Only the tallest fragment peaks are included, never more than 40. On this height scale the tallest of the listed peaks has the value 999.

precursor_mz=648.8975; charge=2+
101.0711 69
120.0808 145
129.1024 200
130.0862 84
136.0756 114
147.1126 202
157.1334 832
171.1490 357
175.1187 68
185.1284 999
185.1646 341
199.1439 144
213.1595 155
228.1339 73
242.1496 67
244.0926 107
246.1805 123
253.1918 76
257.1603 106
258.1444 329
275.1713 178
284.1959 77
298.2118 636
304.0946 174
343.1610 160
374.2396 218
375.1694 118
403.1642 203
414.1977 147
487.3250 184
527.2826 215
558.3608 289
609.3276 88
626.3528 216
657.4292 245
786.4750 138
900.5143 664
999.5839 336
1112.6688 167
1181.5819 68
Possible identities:
1. AILVNEVALVQK - very high
Modifications: none
Chemical formula: C59H105N15O17
Matched intensity: 76%
Backbone bonds with an ion: 10 of 11
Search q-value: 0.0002
Protein match: Rootletin-like coiled-coil domain-containing protein (pdam_00009995, A0A3M6V0K0)
Residues: 1056-1067
Order not shown by the fragments: A1-I2
Peak labels:
Q immonium	101.07
y1-H2O	129.10
y1-NH3	130.09
y1	147.11
a2	157.13
b2	185.13
LV-CO internal	185.16
LV internal	213.16
VQ internal	228.13
NE internal	244.09
y2-H2O	257.16
y2-NH3	258.14
y2	275.17
VAL internal	284.20
b3	298.21
VNE internal	343.16
y3	374.24
NEVA internal	414.20
y4	487.33
y5	558.36
y6	657.43
y7	786.48
y8	900.51
y9	999.58
y10	1112.67

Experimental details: The sample comes from Pocillopora acuta. Recorded for this sample: material: whole larvae (pool of 10); time: planula larva. Proteins were subjected to digestion with trypsin. The peptide ions were fragmented by HCD; the mass spectrometer was Q Exactive HF.